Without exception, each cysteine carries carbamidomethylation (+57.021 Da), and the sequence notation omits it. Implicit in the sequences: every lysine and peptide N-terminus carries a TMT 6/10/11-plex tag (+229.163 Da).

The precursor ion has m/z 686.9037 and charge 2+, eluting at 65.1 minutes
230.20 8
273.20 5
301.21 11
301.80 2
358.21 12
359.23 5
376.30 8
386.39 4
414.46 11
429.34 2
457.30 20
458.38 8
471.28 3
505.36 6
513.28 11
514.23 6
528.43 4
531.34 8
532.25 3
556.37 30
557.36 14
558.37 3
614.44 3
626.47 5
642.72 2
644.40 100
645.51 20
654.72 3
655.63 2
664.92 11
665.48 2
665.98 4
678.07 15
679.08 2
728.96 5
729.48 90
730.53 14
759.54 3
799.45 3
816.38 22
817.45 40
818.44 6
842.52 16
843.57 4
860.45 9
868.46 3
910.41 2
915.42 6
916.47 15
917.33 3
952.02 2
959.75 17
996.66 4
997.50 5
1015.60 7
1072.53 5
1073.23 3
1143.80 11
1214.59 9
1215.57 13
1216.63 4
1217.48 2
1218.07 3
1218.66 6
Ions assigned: y5 = 531.34 | y6 = 644.40 | y7 = 759.54 | y8 = 860.45 | b1 = 301.21 | b2 = 414.46 | b4 = 614.44 | b5 = 729.48 | b6 = 842.52 | b8 = 996.66 | y6-18 = 626.47 | a1 = 273.20 | a2 = 386.39 | y5-18 or b3 = 513.28 | precursor-18^2+ = 678.07 | y5 isotope = 532.25 | y6 isotope = 645.51 | b5 isotope = 730.53 | b6 isotope = 843.57
Rank 1: AIVTDIPGTTR (0.50); else AIVTDLPGTTR (0.50)
These differ only by I and L, which have the same mass.

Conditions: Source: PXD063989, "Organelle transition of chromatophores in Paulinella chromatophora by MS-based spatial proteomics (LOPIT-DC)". Source species: Paulinella chromatophora. Recorded for this sample: material: cells; channels: 10 differential centrifugation fractions plus whole cell lysate. Protein cleavage by trypsin. The instrument was Orbitrap Fusion Lumos, and the fragmentation method was CID. Fragment m/z values are accurate only to about 0.5.